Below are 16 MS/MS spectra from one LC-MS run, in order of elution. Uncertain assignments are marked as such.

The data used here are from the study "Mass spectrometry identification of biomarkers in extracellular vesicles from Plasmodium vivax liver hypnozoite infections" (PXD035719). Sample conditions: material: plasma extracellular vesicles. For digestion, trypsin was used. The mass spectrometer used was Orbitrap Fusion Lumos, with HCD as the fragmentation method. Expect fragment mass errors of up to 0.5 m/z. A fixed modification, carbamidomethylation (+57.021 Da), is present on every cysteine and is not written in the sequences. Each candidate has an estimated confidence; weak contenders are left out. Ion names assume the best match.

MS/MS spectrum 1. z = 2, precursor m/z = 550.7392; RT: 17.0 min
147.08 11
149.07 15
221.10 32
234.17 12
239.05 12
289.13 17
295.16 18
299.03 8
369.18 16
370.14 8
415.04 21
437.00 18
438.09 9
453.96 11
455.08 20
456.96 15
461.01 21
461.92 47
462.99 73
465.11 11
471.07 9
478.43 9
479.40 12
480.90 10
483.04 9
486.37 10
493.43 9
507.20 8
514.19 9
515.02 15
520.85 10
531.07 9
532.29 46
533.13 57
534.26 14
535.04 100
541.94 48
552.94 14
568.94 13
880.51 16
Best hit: unidentified

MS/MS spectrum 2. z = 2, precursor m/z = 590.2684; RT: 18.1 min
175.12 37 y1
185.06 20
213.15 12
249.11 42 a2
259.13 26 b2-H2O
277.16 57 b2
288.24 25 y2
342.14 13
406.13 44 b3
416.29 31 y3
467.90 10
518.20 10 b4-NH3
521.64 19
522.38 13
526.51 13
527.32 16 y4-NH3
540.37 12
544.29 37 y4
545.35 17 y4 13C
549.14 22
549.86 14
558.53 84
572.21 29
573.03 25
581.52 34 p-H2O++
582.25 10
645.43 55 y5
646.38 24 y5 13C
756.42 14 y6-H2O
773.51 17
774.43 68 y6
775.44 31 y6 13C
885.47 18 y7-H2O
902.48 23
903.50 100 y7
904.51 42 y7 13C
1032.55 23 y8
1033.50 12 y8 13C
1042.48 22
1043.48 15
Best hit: M[Oxidation]EEQ[Deamidated]TQQIR
Certainty: 95%
Next best: none close
Mass error: -1.3 ppm | Matched intensity: 67% | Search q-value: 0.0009 | Order not shown by the fragments: none

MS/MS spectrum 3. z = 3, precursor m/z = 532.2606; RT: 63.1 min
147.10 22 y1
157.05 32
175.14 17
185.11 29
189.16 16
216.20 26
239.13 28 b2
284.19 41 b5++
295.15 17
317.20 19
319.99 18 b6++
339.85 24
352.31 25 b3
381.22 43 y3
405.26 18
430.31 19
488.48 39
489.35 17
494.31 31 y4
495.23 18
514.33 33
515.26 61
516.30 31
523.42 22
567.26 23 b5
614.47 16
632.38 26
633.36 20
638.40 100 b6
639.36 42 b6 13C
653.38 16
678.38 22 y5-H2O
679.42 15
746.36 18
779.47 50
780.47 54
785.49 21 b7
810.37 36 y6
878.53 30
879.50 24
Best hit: THITNAFNW[Oxidation]LSM[Oxidation]K
Certainty: 75%
Next best: none close

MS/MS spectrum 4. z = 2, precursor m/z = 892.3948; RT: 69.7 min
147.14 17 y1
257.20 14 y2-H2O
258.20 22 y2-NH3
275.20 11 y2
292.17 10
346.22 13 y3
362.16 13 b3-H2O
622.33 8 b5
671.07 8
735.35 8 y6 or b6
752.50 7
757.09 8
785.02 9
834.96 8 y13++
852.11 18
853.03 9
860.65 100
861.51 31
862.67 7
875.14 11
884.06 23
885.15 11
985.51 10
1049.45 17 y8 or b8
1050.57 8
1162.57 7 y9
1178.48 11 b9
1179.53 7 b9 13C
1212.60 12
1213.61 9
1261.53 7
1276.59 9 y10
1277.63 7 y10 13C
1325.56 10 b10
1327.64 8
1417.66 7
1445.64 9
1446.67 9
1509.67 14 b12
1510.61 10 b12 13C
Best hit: DTYQNLYEEM[Oxidation]LAQK plus a sodium ion in place of a proton (+21.982 Da), site not determined
Certainty: 90%
Next best: none close

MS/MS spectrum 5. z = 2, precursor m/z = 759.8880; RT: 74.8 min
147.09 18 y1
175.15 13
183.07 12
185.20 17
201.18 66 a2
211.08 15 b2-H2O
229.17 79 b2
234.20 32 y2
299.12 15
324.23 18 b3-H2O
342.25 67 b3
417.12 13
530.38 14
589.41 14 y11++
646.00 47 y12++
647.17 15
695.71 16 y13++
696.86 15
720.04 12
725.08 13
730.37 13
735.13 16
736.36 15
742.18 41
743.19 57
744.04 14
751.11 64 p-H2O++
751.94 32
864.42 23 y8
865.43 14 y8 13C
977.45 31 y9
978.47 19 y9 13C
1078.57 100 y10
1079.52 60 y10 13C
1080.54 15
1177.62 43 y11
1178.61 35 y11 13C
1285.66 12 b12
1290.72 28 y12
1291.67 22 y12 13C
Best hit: EVLVTIESSGTFSK and a sodium ion in place of a proton (+21.982 Da), position not fixed by the fragments
Certainty: 90%
Next best: none close

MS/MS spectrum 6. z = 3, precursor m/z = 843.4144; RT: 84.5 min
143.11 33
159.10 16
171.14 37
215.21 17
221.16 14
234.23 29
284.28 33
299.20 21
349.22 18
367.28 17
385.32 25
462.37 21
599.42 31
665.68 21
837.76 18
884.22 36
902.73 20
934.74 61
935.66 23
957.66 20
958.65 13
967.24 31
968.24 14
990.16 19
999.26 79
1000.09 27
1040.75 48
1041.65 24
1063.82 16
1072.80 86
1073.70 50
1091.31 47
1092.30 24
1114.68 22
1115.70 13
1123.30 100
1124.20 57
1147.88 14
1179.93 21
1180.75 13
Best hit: unassigned

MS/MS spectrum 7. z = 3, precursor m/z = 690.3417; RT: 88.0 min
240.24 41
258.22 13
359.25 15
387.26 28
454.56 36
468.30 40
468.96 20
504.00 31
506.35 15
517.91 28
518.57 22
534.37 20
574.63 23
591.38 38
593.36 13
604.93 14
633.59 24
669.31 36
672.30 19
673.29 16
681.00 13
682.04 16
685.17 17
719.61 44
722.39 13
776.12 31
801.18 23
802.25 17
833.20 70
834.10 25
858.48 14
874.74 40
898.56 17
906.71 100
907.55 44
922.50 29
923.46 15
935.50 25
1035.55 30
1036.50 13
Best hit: no confident match

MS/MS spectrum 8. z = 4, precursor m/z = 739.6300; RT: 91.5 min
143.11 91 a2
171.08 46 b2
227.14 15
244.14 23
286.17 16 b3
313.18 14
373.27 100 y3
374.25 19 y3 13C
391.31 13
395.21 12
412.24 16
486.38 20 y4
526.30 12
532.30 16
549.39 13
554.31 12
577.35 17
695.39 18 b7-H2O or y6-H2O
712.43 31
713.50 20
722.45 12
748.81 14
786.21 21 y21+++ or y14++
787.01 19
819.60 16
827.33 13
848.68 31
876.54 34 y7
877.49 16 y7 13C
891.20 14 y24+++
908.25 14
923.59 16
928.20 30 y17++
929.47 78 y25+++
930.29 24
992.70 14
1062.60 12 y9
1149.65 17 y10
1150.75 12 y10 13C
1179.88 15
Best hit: AVDQSVLLM[Oxidation]KPDAELSASSVYNLLPEK with a sodium ion in place of a proton (+21.982 Da); the site is not settled
Certainty: 40%
Next best: none close

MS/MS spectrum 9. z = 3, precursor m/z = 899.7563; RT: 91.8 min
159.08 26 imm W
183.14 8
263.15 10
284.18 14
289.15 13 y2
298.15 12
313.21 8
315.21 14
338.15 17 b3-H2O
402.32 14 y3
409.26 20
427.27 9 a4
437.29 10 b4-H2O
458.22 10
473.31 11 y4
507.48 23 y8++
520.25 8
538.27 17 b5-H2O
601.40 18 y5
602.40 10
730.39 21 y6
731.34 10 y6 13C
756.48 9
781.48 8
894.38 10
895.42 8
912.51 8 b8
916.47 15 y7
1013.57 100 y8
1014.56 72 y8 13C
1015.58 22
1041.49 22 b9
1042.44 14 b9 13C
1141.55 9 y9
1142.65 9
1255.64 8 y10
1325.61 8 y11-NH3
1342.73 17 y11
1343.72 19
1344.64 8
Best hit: EPEVTDQLEWQSNQPWEQALNR
Certainty: 99%
Next best: none close
Mass error: +0.1 ppm | Matched intensity: 69% | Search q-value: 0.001 | Termini: one end was not made by the enzyme | Order not shown by the fragments: E1-L8, W10-Q11, N21-R22

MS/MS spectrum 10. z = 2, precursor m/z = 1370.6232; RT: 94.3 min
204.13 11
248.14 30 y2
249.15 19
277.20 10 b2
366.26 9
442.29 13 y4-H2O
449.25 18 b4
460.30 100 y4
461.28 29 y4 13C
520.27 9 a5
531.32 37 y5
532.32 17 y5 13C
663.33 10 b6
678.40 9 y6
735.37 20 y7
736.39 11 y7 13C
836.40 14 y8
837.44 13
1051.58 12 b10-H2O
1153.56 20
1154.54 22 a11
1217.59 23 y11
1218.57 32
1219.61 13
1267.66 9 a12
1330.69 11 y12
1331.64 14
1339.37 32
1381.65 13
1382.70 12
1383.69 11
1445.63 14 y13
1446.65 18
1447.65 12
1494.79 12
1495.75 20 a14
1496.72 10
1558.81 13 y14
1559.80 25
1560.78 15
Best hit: YLGDVDATM[Oxidation]SILDISM[Dioxidation]MTGFAPDTK
Certainty: 45%
Next best: YLGDVDATM[Oxidation]SILDISMM[Dioxidation]TGFAPDTK (prob. 45%)
Same sequence; the site is what is uncertain.

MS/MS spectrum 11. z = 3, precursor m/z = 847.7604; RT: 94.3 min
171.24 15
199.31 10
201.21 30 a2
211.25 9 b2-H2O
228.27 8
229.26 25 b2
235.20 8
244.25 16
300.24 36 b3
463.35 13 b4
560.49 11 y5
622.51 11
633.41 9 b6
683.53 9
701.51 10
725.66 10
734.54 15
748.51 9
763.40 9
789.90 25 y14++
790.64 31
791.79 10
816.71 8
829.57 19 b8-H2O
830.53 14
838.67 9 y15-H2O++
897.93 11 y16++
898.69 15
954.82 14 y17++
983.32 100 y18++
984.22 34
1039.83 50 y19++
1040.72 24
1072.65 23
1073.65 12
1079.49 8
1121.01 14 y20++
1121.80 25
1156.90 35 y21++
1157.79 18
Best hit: DIAYLGITDVRVEGSFEDLTGNR as its M+1 isotope
Certainty: 90%
Next best: none close
Matched intensity: 54% | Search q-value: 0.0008 | Order not shown by the fragments: D1-I2, T8-D9, V10-D18, L19-R23

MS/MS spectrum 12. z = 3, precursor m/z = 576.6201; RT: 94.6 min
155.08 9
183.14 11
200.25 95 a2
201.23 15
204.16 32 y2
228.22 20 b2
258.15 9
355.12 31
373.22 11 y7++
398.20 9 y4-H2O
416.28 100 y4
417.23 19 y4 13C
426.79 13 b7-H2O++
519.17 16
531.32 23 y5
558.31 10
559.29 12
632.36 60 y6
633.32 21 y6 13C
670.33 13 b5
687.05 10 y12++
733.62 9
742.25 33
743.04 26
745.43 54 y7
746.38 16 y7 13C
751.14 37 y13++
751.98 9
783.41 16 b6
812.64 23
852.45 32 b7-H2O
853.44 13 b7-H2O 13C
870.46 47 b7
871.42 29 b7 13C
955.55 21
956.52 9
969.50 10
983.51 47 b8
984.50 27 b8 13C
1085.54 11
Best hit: NIQEYLSILTDPDGK plus a sodium ion in place of a proton (+21.982 Da), site not determined
Certainty: 90%
Next best: none close

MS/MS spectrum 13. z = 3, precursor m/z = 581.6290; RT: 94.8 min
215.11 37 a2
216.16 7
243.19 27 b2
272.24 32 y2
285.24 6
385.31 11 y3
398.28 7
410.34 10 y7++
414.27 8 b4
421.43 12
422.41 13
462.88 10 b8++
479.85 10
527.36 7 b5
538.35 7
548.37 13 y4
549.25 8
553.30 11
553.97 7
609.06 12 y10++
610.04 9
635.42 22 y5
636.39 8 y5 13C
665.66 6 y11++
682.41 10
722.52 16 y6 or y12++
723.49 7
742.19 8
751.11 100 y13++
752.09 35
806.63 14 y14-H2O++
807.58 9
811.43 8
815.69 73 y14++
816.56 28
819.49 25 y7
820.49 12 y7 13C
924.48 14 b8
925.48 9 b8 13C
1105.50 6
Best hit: IEGNLIFDPSSYLPR, carrying a sodium ion in place of a proton (+21.982 Da) at an undetermined site
Certainty: 90%
Next best: none close

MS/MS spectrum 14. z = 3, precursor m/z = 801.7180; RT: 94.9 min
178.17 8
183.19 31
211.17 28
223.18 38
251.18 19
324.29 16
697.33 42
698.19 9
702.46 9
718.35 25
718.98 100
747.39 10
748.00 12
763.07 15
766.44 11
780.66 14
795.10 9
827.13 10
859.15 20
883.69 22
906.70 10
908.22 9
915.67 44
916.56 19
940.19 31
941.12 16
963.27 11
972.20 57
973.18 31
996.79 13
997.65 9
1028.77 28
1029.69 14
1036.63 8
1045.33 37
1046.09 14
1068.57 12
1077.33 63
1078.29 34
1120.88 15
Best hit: unknown

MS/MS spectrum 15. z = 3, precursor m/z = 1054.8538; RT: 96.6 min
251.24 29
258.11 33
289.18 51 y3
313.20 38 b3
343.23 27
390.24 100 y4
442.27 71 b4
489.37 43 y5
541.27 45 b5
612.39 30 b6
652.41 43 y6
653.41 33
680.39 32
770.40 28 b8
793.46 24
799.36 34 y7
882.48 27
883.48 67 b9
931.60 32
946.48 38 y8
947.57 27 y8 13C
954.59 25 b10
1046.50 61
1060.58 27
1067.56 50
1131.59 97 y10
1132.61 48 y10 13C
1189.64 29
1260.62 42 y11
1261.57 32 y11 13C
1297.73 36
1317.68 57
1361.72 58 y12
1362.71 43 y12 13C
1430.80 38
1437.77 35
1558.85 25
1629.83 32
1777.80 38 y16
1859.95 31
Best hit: AIQEVATGIAFLGITDEATEGQFM[Oxidation]YVTGGR as its M+1 isotope
Certainty: 99%
Next best: none close
Matched intensity: 60% | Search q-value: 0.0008 | Order not shown by the fragments: A1-Q3, T7-G8, F11-I14, T15-A18, G21-Q22, G28-R30

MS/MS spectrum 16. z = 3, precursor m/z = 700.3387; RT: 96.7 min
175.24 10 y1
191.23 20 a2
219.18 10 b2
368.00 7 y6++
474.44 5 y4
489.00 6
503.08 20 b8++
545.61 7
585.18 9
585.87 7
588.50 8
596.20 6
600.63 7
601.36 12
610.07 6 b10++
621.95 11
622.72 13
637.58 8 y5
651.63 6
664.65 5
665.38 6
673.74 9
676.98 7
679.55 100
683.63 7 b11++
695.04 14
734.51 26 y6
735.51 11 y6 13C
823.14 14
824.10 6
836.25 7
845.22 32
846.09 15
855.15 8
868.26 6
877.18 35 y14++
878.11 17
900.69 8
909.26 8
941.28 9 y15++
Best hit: AFQPFFVELTM[Oxidation]PYSVIR and a calcium ion in place of two protons (+37.947 Da), position not fixed by the fragments
Certainty: 40%
Next best: none close